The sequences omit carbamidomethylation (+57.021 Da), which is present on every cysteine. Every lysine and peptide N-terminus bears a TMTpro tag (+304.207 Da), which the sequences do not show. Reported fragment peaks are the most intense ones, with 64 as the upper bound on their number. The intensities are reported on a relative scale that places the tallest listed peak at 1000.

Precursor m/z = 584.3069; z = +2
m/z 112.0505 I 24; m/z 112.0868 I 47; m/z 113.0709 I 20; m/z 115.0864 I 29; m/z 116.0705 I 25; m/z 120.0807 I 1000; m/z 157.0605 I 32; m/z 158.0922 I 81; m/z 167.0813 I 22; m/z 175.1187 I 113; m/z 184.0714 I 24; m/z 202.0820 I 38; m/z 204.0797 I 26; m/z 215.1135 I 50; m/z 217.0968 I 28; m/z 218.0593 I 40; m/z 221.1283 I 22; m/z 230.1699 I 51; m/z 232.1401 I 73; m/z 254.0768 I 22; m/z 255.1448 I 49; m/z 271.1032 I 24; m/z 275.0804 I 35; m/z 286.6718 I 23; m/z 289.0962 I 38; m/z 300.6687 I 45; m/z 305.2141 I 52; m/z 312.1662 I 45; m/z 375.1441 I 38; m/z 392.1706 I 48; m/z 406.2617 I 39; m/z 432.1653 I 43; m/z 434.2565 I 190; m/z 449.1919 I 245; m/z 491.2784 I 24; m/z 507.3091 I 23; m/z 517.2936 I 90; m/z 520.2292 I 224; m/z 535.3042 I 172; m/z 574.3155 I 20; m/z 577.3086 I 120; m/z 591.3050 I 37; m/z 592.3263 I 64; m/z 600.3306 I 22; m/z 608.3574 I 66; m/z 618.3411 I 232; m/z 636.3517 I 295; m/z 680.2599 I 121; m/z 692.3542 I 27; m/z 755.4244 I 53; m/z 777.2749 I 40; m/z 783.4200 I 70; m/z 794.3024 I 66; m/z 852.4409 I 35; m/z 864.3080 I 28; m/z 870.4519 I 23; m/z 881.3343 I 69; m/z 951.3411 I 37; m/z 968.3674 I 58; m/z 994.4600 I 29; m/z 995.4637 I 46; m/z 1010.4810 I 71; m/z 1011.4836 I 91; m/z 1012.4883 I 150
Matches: {"GNDTFGPR": "90%"}
Formula: C44[13C]7H79N13[15N]2O16
Calculated monoisotopic mass: 1166.6005 Da
Precursor error: -1.1 ppm
Intensity explained: 31%
Bonds covered: 3 of 7
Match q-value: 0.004
Species: Homo sapiens
Order taken from the database: G1-D3, F5-P7
Matched peaks: R-NH3 immonium 112.0868, F immonium 120.0807, y(1)-NH3 158.0922, y(1) 175.1187, y(2)-NH3 255.1448, cleaved tag 305.2141, y(3)-NH3 312.1662, y(5) 577.3086, b(3) 591.3050, b(4) 692.3542
Likely co-fragmented peptide: ETTFSSNCAGCGR/3 at m/z 584.26, with y(2) 232.1401, y(3) 392.1706, y(4) 449.1919, y(5) 520.2292, b(2) 535.3042, b(3) 636.3517, y(6) 680.2599, b(4) 783.4200, y(7) 794.3024, b(5) 870.4519, y(8) 881.3343, y(9) 968.3674

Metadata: Sample: Homo sapiens. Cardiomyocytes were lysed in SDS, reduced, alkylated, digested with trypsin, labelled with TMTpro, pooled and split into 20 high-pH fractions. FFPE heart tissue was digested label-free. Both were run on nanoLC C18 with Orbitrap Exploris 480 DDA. The protein sample was treated with trypsin for digestion. Fragment spectra were generated by HCD and measured on Orbitrap Exploris 480.